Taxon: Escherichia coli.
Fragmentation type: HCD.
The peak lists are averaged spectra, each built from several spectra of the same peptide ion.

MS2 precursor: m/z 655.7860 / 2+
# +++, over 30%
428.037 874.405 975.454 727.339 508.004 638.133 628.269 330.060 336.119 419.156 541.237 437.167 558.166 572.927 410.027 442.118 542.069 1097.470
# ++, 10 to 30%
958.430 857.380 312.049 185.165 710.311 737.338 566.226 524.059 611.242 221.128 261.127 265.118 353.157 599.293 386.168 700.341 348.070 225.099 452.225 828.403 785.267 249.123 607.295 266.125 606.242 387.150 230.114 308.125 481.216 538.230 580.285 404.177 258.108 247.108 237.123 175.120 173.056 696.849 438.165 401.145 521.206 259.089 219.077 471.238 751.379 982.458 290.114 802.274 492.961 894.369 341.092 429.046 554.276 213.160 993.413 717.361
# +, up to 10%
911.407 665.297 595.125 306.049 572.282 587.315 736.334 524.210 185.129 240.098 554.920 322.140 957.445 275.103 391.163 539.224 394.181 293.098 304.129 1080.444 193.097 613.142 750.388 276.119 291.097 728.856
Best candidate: DGYTFVSHQQE
Probability: 99%
Monoisotopic mass: 1309.5575 Da
Explained intensity: 41%
Backbone bonds with an ion: 8 of 10
Protein match: Isocitrate lyase (aceA, P0A9G6)
Taxon: Escherichia coli
Order not fixed by the main ion series: D1-G2, Q10-E11
Fragment ions: y2 (276.12) | y3 (404.18) | y4 (541.24) | y5 (628.27) | y6 (727.34) | y7 (874.41) | y8 (975.45) | b2 (173.06) | b3 (336.12) | b4 (437.17) | y2-H2O (258.11) | y2-NH3 (259.09) | y3-H2O (386.17) | y3-NH3 (387.15) | y4-NH3 (524.21) | y5-NH3 (611.24) | y6-NH3 (710.31) | y7-NH3 (857.38) | y8-H2O (957.45) | y8-NH3 (958.43) | b4-H2O (419.16) | b5-H2O (566.23) | b6-H2O (665.30) | a3 (308.13) | int(GYT-H2O) (304.13) | int(GYT) (322.14) | int(SHQ) (353.16) | int(HQQ) (394.18) | int(VSHQ) (452.23) | int(FVSH) (471.24) | int(SHQQ) (481.22) | b4 isotope (438.17)